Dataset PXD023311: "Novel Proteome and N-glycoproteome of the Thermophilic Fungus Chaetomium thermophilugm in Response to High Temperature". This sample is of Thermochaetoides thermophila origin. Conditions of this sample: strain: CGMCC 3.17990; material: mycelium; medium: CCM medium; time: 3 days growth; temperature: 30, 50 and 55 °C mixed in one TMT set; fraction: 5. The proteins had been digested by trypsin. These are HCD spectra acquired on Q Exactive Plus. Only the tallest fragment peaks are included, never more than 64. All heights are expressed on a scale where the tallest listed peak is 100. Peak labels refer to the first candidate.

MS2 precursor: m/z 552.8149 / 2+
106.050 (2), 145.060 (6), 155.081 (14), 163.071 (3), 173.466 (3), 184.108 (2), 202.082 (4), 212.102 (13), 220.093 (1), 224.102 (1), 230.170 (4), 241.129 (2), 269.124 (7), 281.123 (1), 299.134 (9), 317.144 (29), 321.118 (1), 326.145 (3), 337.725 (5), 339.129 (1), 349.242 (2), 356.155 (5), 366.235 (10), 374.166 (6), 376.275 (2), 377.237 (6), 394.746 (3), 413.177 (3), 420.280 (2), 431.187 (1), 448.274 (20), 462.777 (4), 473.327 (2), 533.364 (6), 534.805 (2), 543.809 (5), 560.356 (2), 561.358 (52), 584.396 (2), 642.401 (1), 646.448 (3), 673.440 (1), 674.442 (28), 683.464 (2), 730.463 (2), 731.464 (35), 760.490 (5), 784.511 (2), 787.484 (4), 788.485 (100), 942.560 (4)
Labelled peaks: y1 (106.050), y2-H2O (145.060), internal GP (155.081), y2 (163.071), y3-H2O (202.082), internal GGP (212.102), y3 (220.093), tag ion (230.170), internal GGPG (269.124), y4-H2O (299.134), y4 (317.144), a1 (349.242), y5-H2O (356.155), y5 (374.166), b1 (377.237), y6-H2O (413.177), a2 (420.280), y6 (431.187), b2 (448.274), a3 (533.364), p-H2O(2+) (543.809), b3 (561.358), a4 (646.448), b4 (674.442), b5 (731.464), a6 (760.490), b6 (788.485), b8 (942.560)
Candidate: (+229.16)-FALLGGPGGS - 0.99
Formula: C48[13C]4H82N11[15N]O14; Share of listed intensity explained: 87%; Bonds covered: 9 of 9; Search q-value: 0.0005; Protein match: Actin-related protein 3 (CTHT_0004610, G0RXX3); Order not fixed by the main ion series: none